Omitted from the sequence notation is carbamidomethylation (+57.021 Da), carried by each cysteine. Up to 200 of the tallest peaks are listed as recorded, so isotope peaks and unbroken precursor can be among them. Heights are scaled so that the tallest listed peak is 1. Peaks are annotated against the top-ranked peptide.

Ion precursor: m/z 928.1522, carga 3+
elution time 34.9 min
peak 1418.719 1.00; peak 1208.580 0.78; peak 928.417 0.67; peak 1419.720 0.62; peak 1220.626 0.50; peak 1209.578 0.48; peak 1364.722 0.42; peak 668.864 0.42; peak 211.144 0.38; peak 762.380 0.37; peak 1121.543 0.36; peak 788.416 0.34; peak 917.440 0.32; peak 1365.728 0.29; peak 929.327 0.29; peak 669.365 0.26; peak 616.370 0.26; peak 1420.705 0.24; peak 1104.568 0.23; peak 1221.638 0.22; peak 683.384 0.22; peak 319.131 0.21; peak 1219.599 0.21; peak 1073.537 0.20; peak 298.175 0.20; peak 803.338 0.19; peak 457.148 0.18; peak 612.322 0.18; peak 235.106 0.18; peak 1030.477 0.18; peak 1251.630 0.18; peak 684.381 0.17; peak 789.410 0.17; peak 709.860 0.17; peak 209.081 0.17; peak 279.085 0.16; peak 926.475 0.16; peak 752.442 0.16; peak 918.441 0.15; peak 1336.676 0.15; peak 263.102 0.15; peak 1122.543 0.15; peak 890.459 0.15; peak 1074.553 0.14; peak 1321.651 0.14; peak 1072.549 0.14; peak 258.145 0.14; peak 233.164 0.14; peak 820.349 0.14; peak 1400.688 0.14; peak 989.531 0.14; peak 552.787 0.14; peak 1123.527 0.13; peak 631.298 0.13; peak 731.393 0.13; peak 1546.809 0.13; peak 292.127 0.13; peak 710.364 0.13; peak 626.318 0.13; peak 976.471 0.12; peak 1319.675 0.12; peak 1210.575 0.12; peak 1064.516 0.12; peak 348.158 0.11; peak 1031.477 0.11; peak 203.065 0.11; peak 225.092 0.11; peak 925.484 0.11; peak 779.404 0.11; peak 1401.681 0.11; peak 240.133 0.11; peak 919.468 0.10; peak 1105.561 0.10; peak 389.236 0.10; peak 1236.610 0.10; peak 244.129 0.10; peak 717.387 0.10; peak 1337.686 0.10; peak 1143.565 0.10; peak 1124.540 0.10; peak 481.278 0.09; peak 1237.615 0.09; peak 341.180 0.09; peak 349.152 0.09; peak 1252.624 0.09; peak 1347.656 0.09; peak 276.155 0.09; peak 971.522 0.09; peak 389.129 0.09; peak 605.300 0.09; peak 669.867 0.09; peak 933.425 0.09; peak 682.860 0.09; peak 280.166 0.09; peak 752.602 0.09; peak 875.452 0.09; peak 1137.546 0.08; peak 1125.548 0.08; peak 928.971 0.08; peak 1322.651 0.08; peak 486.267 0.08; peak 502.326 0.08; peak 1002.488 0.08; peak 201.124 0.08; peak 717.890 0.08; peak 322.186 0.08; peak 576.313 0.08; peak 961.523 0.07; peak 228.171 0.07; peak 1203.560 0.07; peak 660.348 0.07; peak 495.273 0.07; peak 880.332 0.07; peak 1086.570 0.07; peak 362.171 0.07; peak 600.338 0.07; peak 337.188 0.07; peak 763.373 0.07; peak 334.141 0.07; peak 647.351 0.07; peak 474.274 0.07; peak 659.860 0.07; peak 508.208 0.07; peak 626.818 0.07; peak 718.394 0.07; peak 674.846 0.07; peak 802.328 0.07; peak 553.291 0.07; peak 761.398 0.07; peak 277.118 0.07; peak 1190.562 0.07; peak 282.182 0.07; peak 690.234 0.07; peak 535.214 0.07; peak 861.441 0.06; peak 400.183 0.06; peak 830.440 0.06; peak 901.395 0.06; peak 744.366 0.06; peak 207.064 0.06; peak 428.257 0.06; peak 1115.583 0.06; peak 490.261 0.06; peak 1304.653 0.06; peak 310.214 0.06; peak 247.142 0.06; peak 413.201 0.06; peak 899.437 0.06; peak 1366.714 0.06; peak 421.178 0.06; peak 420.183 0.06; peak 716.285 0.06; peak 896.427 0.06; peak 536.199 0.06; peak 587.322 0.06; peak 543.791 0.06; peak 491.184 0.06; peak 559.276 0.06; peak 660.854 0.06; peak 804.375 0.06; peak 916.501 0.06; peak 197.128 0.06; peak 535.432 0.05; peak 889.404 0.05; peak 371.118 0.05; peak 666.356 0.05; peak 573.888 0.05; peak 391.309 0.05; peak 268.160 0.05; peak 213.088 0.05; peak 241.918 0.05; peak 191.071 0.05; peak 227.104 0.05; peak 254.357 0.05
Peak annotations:
y13: 1418.719
y11: 1208.580
y13 iso1: 1419.720
y11 iso1: 1209.578
b12: 1364.722
b2-NH3: 211.144
b7: 762.380
y10: 1121.543
y7: 788.416
y8: 917.440
b12 iso1: 1365.728
y5: 616.370
b10: 1104.568
internal PIS: 298.175
internal DF-CO: 235.106
b11: 1251.630
y13++: 709.860
y8 iso1: 918.441
internal DF: 263.102
y10 iso1: 1122.543
b8: 890.459
y12: 1321.651
y2-H2O: 258.145
y13-H2O: 1400.688
b9: 989.531
b10++: 552.787
y6: 731.393
internal YQ: 292.127
y13++ iso1: 710.364
b11++: 626.318
y11 iso2: 1210.575
y9: 1064.516
b14-NH3++: 779.404
y13-H2O iso1: 1401.681
y3: 389.236
internal DK: 244.129
internal GYQ: 349.152
b11 iso1: 1252.624
y2: 276.155
b9-H2O: 971.522
b12++: 682.860
internal PIS-H2O: 280.166
y12 iso1: 1322.651
b9-H2O++: 486.267
y4: 502.326
internal IS: 201.124
b5: 576.313
b2: 228.171
b9++: 495.273
b10-H2O: 1086.570
internal VDF: 362.171
internal GFE: 334.141
b6: 647.351
b11++ iso1: 626.818
b10++ iso1: 553.291
internal FE: 277.118
y11-H2O: 1190.562
internal GDNL: 400.183
b7-H2O: 744.366
y12-NH3: 1304.653
y8-H2O: 899.437
b10-H2O++: 543.791
b5-NH3: 559.276
b3-NH3: 268.160
Candidate: KVGYQADKVDFIPISGFEGDNLIEK [99%]
Modified residues: none
Formula: C127H196N30O40
Bond coverage: 20 of 24
From protein: Elongation factor 1-alpha (A0A2P1JI60)
Measured neutral mass: 2781.435 Da

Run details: Species: Plasmodium falciparum D10. Experimental condition: strain: D10; material: asexual erythrocytic stage parasites (saponin-isolated); treatment: anti-HA immunoprecipitation; medium: RPMI1640-albumax in human erythrocytes; time: asynchronous culture; extract: anti-HA immunoprecipitate, in-gel trypsin digest. Protease: trypsin. These are HCD spectra acquired on Q Exactive HF.